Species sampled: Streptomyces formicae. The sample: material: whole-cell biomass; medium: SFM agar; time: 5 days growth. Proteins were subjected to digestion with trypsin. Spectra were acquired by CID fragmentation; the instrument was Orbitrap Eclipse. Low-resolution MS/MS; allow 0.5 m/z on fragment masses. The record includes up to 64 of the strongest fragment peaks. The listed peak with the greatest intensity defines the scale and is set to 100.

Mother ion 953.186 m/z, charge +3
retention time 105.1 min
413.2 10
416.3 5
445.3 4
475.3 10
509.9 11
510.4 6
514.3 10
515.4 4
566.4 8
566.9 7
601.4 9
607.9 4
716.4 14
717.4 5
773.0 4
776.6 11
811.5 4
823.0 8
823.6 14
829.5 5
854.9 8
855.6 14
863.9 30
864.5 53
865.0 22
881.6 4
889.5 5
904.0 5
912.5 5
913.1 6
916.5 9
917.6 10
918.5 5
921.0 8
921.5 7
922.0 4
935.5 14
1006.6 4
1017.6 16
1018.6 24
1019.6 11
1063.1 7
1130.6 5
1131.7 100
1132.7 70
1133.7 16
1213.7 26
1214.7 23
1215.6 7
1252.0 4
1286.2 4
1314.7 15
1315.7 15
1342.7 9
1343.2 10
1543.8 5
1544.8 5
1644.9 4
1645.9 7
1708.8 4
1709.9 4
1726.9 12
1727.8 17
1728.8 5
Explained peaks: y3 at 416.3; b2 at 475.3; y5 at 601.4; y6 at 716.4; y6 iso1 at 717.4; b5 at 776.6; y7-H2O at 811.5; b12++ at 823.0; y7 at 829.5; y15++ at 863.9; b6 at 889.5; y8 at 916.5; y9 at 1017.6; b7 at 1018.6; b7 iso1 at 1019.6; b8 at 1131.7; b8 iso1 at 1132.7; y11 at 1213.7; y11 iso1 at 1214.7; y12 at 1314.7; y12 iso1 at 1315.7; b11 at 1543.8; b11 iso1 at 1544.8; b12 at 1644.9; y15-H2O at 1708.8; y15 at 1726.9
ID: (tmtpro)-AVPFGLEIPWETPVTSIDGQQLR
Probability correct: 0.99
Chemical formula: C125[13C]7H206N30[15N]2O38 | Monoisotopic mass: 2856.5346 Da | Matched intensity: 56% | Cleavages seen: 13 of 22 | Protein: Putative sporulation-control protein (KY5_1696, A0A291Q5K7) | Taxon: Streptomyces formicae | Observed mass: 2856.536 Da | Peptide ends: one end was not made by the enzyme